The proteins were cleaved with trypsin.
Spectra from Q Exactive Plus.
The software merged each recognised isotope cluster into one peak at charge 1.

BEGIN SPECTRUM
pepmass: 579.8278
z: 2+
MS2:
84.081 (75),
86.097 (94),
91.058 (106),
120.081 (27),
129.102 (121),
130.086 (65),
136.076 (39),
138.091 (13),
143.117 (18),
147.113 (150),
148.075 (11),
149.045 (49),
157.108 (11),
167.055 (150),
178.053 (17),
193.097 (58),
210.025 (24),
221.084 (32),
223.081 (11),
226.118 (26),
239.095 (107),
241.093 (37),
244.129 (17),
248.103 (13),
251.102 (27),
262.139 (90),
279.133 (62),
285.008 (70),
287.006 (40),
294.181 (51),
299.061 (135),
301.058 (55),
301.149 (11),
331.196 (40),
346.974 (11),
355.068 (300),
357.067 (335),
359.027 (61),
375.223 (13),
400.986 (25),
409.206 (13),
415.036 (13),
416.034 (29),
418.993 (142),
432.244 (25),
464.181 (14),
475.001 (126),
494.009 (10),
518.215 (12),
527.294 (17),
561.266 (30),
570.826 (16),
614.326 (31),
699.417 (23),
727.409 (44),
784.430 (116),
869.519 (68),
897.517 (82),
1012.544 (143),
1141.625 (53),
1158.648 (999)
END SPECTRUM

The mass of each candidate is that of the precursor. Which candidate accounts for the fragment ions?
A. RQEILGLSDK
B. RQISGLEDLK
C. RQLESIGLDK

The answer is C. The b and y ion matches total 5 for A, 4 for B and 10 for C.

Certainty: high, 99%
Explained peaks: 147.113 (y1), 262.139 (y2), 375.223 (y3), 432.244 (y4), 527.294 (b4), 614.326 (b5), 727.409 (b6), 784.430 (b7), 897.517 (b8), 1012.544 (b9), 129.102 (y1-H2O), 130.086 (y1-NH3), 244.129 (y2-H2O), 699.417 (a6), 869.519 (a8), 570.826 (precursor-H2O 2+), 1158.648 (precursor), 84.081 (Imm-K-NH3), 86.097 (Imm-L/I)